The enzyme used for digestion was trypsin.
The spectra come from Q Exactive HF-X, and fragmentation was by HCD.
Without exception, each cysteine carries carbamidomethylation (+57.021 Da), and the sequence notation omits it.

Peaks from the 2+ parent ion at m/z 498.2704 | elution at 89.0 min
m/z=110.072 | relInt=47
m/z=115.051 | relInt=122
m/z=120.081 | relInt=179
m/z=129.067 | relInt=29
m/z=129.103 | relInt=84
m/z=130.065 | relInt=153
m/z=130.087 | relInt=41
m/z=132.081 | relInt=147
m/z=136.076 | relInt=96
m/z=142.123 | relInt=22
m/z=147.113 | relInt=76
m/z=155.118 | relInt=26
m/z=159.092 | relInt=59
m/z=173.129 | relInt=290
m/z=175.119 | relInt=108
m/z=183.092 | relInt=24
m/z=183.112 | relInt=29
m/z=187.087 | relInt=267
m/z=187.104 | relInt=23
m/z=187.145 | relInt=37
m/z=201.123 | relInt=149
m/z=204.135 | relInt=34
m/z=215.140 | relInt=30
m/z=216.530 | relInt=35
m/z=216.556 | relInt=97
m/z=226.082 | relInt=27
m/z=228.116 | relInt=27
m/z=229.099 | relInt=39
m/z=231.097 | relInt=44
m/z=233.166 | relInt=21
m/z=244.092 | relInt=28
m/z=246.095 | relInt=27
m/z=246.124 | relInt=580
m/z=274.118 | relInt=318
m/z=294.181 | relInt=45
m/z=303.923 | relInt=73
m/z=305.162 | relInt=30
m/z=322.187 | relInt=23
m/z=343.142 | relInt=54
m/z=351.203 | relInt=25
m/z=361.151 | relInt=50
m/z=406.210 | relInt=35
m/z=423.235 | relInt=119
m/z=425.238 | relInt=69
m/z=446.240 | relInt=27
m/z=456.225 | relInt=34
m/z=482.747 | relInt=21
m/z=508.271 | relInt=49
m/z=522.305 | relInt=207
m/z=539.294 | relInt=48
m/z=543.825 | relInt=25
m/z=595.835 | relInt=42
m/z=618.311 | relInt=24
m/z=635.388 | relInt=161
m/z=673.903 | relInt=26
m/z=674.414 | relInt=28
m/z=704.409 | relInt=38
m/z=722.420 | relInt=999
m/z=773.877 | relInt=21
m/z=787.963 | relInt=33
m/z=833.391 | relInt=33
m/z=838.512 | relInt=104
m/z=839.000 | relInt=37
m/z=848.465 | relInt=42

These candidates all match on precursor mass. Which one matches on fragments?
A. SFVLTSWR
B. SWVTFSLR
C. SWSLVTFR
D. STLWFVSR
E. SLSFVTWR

Pick C, SWSLVTFR. b and y ions matched to peaks: 1 for A, 4 for B, 8 for C, 1 for D and 2 for E.

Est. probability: 0.99
Fragment assignments: {"175.119": "y1", "322.187": "y2", "423.235": "y3", "522.305": "y4", "635.388": "y5", "722.420": "y6", "274.118": "b2", "361.151": "b3", "305.162": "y2-NH3", "406.210": "y3-NH3", "704.409": "y6-H2O", "446.240": "y7-NH3++", "343.142": "b3-H2O", "456.225": "b4-H2O", "246.124": "a2", "173.129": "internal SL-CO", "183.112": "internal SL-H2O", "201.123": "internal SL", "120.081": "imm(F)", "159.092": "imm(W)"}